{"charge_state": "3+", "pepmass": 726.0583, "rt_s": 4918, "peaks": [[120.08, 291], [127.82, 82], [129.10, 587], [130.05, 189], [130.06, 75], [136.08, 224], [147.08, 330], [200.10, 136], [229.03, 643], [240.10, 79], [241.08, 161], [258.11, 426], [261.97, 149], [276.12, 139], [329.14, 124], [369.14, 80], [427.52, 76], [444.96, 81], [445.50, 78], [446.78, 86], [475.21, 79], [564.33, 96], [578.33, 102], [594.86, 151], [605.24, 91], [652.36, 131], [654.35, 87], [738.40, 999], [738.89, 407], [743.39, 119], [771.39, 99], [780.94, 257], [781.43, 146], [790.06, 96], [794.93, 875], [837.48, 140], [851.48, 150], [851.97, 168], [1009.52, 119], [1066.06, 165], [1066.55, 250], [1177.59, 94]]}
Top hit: KGLGAVILVHAEN[Deamidated]GDLIAQEQ (prob. 0.85)
PTMs: deamidation on N13
Theoretical neutral mass: 2175.1535 Da
Mass error: -0.2 ppm
Matched intensity: 41%
Source protein: Dihydropyrimidinase-related protein 1 (CRMP1, Q14194)
Residues: 189-209
Order not shown by the fragments: K1-E12, G14-D15, A18-Q19
Fragment assignments: y(1)-NH3 130.05, y(1) 147.08, y(2)-H2O 258.11, y(2) 276.12, internal AQE 329.14, y(4) 475.21, b(12) 2+ 594.86, b(13) 2+ 652.36, b(15) 2+ 738.40, b(16) 2+ 794.93, b(17) 2+ 851.48

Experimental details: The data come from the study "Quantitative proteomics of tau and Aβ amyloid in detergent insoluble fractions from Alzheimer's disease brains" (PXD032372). Sample organism: Homo sapiens. 1% sarkosyl extraction of frontal cortex, 100,000g pellet, trypsin or Lys-N digestion, stable isotope labelled standards, label-free LC-MS/MS on Orbitrap. Sample details: material: frontal cortex; clinical group: Alzheimer's disease. Proteolysis was carried out with Lys-N. Tandem mass spectra were obtained on Orbitrap Eclipse by means of HCD fragmentation.